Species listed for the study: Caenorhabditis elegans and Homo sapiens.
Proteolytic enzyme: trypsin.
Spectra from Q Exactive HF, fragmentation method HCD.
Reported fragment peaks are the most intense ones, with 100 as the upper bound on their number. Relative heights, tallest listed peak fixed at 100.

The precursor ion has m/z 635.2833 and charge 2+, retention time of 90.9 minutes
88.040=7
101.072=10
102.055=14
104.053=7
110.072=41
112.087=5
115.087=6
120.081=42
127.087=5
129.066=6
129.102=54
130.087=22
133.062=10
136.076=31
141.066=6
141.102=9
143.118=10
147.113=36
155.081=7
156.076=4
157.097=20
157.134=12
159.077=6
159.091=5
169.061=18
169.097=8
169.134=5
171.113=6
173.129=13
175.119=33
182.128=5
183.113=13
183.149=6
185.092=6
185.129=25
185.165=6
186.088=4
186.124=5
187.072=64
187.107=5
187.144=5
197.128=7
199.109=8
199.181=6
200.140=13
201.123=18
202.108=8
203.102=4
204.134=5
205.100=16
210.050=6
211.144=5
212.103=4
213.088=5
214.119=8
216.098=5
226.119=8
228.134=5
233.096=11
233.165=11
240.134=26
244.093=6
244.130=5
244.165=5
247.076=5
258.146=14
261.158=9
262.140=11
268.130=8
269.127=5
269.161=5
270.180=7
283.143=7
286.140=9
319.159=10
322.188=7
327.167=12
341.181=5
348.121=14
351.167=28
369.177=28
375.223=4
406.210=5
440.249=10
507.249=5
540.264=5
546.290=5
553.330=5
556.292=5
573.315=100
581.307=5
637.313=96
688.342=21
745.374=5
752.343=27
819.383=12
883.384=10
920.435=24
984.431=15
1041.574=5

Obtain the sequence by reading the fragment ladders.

Precursor m/z = 635.2833, charge = 2+, neutral mass = 1268.552 Da.

y ladder, read from the C-terminal end, beginning with water plus a proton (19.018):
y1 175.119: +156.101 = R
y2 322.188: +147.069 = F
y4 540.264: +218.076 = a gap that fits A + M(+15.99), or M + S (order open)
y5 637.313: +97.049 = P
y6 752.343: +115.030 = D
y7 883.384: +131.041 = M
y8 984.431: +101.047 = T
Last y ion to MH+: 285.13 = a gap that fits E + R, or V + W (order open)

From a start of one proton (1.007), the b ions read from the N-terminal end:
b(n) 187.072: +186.065 = a gap that fits W, or A + D, or E + G (order open)
b(n) 286.140: +99.068 = V

So far the sequence reads (186.065 Da)VTMDP(218.076 Da)FR, with masses in place of the unread parts.

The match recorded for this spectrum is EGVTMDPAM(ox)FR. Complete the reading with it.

186.065 = EG (calculated 186.064)
218.076 = AM(ox) (calculated 218.073)
Total: 1268.553 Da calculated, 1268.552 Da from the precursor.

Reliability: near certain
Peak identities:
imm. D 88.040
a1 102.055
imm. M 104.053
imm. R-NH3 112.087
imm. F 120.081
a2 159.077
b2-H2O 169.061
y1 175.119
b2 187.072
a3 258.146
b3-H2O 268.130
b3 286.140
y5++ 319.159
y2 322.188
internal-TMD 348.121
b4-H2O 369.177
y4 540.264
y5-CH4SO 573.315
y5 637.313
y6-CH4SO 688.342
y6 752.343
y7-CH4SO 819.383
y7 883.384
y8-CH4SO 920.435
y8 984.431